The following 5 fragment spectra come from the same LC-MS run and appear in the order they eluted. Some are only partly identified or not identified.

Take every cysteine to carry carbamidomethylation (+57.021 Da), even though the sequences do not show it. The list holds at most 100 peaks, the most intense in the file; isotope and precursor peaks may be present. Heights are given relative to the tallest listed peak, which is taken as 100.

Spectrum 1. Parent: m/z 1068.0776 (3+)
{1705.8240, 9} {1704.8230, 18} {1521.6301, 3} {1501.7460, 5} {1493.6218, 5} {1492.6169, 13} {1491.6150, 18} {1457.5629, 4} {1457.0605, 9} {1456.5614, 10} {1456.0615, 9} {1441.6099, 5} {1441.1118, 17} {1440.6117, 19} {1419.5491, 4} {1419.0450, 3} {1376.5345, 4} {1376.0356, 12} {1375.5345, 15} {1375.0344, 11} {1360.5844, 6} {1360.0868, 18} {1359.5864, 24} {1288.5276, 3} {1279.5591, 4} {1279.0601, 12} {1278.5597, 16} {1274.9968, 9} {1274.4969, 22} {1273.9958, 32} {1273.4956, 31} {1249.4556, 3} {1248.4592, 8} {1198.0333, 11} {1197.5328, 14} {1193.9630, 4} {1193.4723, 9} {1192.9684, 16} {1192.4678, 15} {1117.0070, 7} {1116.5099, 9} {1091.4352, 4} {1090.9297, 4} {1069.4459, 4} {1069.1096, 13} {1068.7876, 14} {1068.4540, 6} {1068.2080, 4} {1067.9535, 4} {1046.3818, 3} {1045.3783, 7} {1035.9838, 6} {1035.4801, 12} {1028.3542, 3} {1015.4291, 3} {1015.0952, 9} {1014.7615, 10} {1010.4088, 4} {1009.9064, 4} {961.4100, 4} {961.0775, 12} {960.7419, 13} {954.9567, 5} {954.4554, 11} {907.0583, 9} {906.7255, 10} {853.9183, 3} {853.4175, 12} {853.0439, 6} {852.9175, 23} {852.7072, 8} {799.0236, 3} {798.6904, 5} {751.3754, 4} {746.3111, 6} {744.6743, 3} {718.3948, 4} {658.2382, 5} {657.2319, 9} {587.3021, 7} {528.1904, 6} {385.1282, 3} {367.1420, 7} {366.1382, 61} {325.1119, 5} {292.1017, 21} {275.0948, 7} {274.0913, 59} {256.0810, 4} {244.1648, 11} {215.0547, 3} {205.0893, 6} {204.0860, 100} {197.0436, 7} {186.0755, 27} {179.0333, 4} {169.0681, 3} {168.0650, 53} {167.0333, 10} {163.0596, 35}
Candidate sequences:
1. SCHLCNASDPK with an N-glycan of about 1914 Da, composition not settled | good, 90%
Matched peaks: 244.16: y2, 385.13: b3, 1045.38: b9, 1028.35: b9-NH3, 168.07: oxonium HexNAc-2H2O, 186.08: oxonium HexNAc-H2O, 204.09: oxonium HexNAc, 274.09: oxonium NeuAc-H2O, 292.10: oxonium NeuAc, 366.14: oxonium HexHexNAc, 528.19: oxonium Hex2HexNAc, 657.23: oxonium HexHexNAcNeuAc, 746.31: Y1++, 1009.91: Y4++, 1090.93: Y5++, 1288.53: Y0, 1491.62: Y1, 169.07: oxonium HexNAc-2H2O isotope, 205.09: oxonium HexNAc isotope, 275.09: oxonium NeuAc-H2O isotope, 367.14: oxonium HexHexNAc isotope, 658.24: oxonium HexHexNAcNeuAc isotope, 1010.41: Y4++ isotope, 1046.38: b9 isotope, 1091.44: Y5++ isotope, 1492.62: Y1 isotope, 1493.62: Y1 2nd isotope

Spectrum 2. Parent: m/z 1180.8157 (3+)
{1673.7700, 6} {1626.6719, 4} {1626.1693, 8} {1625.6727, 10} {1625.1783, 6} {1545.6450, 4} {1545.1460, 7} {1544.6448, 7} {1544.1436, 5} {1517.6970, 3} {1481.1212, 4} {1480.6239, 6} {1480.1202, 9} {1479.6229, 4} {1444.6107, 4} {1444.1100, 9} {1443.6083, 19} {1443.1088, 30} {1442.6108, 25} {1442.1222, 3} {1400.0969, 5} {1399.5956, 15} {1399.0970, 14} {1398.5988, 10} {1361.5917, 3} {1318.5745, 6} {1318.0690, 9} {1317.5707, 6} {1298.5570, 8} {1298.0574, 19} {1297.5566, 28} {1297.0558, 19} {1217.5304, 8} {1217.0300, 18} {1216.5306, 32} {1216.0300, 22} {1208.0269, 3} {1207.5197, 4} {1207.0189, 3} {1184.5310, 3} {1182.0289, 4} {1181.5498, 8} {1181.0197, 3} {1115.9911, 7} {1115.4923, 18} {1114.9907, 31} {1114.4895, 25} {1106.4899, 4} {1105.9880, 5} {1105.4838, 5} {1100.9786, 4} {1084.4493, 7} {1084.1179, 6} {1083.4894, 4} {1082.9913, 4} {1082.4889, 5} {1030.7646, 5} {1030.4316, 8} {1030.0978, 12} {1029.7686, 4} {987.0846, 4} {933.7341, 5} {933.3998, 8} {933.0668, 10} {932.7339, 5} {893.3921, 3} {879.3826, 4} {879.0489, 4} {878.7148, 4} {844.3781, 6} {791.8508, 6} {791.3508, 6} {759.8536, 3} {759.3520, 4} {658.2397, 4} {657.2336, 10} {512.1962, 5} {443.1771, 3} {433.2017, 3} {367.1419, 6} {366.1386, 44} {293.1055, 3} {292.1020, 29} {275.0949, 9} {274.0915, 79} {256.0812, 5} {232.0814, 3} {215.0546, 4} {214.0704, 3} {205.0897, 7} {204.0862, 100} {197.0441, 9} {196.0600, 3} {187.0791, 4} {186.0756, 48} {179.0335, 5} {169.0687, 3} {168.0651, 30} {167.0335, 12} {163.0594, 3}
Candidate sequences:
1. EETTVSPPHTSM[Oxidation]APAQDEER + O-linked sugar of composition HexNAc2Hex2NeuAc2 (+1312.455 Da) (site open) | good, 90%
Matched peaks: 433.20: y3, 844.38: y7, 791.35: y14++, 1517.70: y14-CH4SO, 759.35: y14-CH4SO++, 443.18: b4-H2O, 168.07: oxonium HexNAc-2H2O, 186.08: oxonium HexNAc-H2O, 204.09: oxonium HexNAc, 274.09: oxonium NeuAc-H2O, 292.10: oxonium NeuAc, 366.14: oxonium HexHexNAc, 657.23: oxonium HexHexNAcNeuAc, 1114.49: Y0++, 1216.03: Y1++, 169.07: oxonium HexNAc-2H2O isotope, 187.08: oxonium HexNAc-H2O isotope, 205.09: oxonium HexNAc isotope, 275.09: oxonium NeuAc-H2O isotope, 293.11: oxonium NeuAc isotope, 367.14: oxonium HexHexNAc isotope, 658.24: oxonium HexHexNAcNeuAc isotope, 759.85: y14-CH4SO++ isotope, 791.85: y14++ isotope, 1114.99: Y0++ isotope, 1115.49: Y0++ 2nd isotope, 1115.99: Y0++ 3rd isotope, 1216.53: Y1++ isotope, 1217.03: Y1++ 2nd isotope, 1217.53: Y1++ 3rd isotope

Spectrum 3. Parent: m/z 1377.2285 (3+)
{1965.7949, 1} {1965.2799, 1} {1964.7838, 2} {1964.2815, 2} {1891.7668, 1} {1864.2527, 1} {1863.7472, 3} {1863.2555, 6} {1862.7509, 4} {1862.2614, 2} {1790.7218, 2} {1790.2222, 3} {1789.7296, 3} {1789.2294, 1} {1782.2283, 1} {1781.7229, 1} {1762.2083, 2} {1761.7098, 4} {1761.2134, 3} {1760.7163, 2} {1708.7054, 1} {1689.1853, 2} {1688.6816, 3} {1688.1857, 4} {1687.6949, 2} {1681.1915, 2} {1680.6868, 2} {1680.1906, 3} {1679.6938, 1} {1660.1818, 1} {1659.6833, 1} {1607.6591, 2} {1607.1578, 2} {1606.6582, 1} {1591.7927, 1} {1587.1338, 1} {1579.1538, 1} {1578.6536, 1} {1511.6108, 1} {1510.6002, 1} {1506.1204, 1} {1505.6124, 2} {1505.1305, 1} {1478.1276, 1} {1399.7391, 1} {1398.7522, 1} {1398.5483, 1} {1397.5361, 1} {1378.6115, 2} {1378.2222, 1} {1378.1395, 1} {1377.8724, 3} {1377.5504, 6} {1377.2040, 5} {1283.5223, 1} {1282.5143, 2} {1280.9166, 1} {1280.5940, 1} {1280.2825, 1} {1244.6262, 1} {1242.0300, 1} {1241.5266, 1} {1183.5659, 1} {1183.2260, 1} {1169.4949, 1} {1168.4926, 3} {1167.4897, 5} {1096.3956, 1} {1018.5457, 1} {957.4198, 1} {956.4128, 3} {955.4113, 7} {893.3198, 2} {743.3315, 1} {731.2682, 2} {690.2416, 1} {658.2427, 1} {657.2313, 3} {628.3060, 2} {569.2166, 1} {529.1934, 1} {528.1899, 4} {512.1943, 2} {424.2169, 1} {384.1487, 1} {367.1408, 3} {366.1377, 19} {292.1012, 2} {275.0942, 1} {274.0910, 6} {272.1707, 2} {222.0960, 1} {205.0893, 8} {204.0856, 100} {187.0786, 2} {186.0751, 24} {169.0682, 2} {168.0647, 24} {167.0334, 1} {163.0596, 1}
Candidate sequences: unidentified

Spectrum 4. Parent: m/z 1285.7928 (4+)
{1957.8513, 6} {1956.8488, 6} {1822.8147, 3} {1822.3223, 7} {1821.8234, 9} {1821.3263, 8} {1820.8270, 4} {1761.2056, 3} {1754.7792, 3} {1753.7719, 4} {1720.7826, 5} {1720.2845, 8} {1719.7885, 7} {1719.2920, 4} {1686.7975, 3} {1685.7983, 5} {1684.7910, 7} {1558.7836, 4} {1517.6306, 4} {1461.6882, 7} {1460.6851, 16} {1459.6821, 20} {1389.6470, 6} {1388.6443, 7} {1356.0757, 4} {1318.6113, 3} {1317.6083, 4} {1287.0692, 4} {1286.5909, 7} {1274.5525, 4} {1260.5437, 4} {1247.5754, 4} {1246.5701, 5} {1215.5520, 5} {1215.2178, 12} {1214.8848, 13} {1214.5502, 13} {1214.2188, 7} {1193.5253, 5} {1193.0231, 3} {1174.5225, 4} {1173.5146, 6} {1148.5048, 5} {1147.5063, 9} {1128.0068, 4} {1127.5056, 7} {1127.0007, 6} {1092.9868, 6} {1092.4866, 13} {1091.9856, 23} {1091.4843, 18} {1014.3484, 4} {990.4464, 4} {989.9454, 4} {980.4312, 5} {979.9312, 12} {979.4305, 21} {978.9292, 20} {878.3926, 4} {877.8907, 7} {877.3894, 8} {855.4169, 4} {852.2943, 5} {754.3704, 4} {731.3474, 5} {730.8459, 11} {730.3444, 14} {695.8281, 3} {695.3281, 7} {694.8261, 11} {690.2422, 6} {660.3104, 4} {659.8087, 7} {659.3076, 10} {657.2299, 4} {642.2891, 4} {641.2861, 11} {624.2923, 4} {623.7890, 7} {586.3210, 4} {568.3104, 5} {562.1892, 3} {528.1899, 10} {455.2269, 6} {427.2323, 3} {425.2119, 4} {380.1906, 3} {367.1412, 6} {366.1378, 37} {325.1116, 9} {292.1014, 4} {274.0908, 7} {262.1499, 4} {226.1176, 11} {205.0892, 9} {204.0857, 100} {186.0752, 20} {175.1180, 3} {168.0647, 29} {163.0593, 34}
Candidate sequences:
1. EPFVLSCQADVAAAPQPGPQNSSCATLSEYSR plus an N-glycan near 1703 Da; its composition is open | good, 90%
Matched peaks: 175.12: y1, 262.15: y2, 425.21: y3, 641.29: y5, 754.37: y6, 855.42: y7, 1173.51: y10, 1260.54: y11, 1753.77: y16, 877.39: y16++, 989.95: y18++, 586.32: b5, 1147.51: b10, 1246.57: b11, 1317.61: b12, 1388.64: b13, 1459.68: b14, 1684.79: b16, 455.23: b4-H2O, 568.31: b5-H2O, 168.06: oxonium HexNAc-2H2O, 186.08: oxonium HexNAc-H2O, 204.09: oxonium HexNAc, 366.14: oxonium HexHexNAc, 528.19: oxonium Hex2HexNAc, 1214.22: Y1+++, 1719.29: Y0++, 1820.83: Y1++, 226.12: internal PQ, 380.19: internal PQPG, 205.09: oxonium HexNAc isotope, 367.14: oxonium HexHexNAc isotope, 642.29: y5 isotope, 877.89: y16++ isotope, 878.39: y16++ 2nd isotope, 990.45: y18++ isotope, 1148.50: b10 isotope, 1174.52: y10 isotope, 1214.55: Y1+++ isotope, 1214.88: Y1+++ 2nd isotope, 1215.22: Y1+++ 3rd isotope, 1247.58: b11 isotope, 1318.61: b12 isotope, 1389.65: b13 isotope, 1460.69: b14 isotope, 1461.69: b14 2nd isotope, 1685.80: b16 isotope, 1686.80: b16 2nd isotope, 1719.79: Y0++ isotope, 1720.28: Y0++ 2nd isotope, 1720.78: Y0++ 3rd isotope, 1754.78: y16 isotope, 1821.33: Y1++ isotope, 1821.82: Y1++ 2nd isotope, 1822.32: Y1++ 3rd isotope

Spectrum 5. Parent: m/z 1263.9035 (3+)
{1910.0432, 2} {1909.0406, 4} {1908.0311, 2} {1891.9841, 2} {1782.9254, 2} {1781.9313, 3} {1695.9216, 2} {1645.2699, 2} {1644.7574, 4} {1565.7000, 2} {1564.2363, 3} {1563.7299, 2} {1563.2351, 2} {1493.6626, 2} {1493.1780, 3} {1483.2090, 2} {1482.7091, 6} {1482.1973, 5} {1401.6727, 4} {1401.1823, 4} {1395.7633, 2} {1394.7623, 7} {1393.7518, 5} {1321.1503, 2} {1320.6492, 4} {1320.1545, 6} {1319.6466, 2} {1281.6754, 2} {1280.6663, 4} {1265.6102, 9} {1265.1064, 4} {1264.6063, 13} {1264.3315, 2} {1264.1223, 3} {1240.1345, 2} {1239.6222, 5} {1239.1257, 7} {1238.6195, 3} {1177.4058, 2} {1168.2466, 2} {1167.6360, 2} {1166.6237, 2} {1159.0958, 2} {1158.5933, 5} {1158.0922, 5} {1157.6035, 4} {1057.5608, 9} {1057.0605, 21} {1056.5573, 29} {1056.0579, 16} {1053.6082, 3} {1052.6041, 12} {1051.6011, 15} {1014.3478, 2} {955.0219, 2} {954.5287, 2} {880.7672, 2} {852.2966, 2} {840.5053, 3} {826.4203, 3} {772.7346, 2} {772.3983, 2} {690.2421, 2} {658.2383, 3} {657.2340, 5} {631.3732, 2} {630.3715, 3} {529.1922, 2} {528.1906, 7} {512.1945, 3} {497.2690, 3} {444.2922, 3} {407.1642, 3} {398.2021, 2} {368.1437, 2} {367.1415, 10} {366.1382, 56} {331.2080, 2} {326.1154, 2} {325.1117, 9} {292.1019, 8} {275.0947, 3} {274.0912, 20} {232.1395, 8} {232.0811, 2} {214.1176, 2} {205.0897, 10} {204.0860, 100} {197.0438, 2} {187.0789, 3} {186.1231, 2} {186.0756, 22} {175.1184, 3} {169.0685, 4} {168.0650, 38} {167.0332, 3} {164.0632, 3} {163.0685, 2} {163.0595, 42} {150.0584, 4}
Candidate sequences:
1. NVTTVLNDPNPIWLVGR, glycosylated (about 1882 Da of glycan, composition uncertain) | good, 90%
Matched peaks: 175.12: y1, 232.14: y2, 331.21: y3, 444.29: y4, 630.37: y5, 840.51: y7, 1051.60: y9, 1166.62: y10, 1280.67: y11, 1393.75: y12, 214.12: b2, 398.20: b4-H2O, 497.27: b5-H2O, 186.12: a2, 168.07: oxonium HexNAc-2H2O, 186.08: oxonium HexNAc-H2O, 204.09: oxonium HexNAc, 274.09: oxonium NeuAc-H2O, 292.10: oxonium NeuAc, 366.14: oxonium HexHexNAc, 512.19: oxonium HexHexNAcFuc, 528.19: oxonium Hex2HexNAc, 657.23: oxonium HexHexNAcNeuAc, 1056.06: Y1++, 1157.60: Y2++, 1238.62: Y3++, 1319.65: Y4++, 1908.03: Y0, 169.07: oxonium HexNAc-2H2O isotope, 187.08: oxonium HexNAc-H2O isotope, 205.09: oxonium HexNAc isotope, 275.09: oxonium NeuAc-H2O isotope, 367.14: oxonium HexHexNAc isotope, 368.14: oxonium HexHexNAc 2nd isotope, 529.19: oxonium Hex2HexNAc isotope, 631.37: y5 isotope, 658.24: oxonium HexHexNAcNeuAc isotope, 1052.60: y9 isotope, 1053.61: y9 2nd isotope, 1056.56: Y1++ isotope, 1057.06: Y1++ 2nd isotope, 1057.56: Y1++ 3rd isotope, 1167.64: y10 isotope, 1239.13: Y3++ isotope, 1239.62: Y3++ 2nd isotope, 1240.13: Y3++ 3rd isotope, 1281.68: y11 isotope, 1394.76: y12 isotope, 1395.76: y12 2nd isotope, 1909.04: Y0 isotope, 1910.04: Y0 2nd isotope

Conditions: The sample was digested using trypsin. Fragmentation = HCD.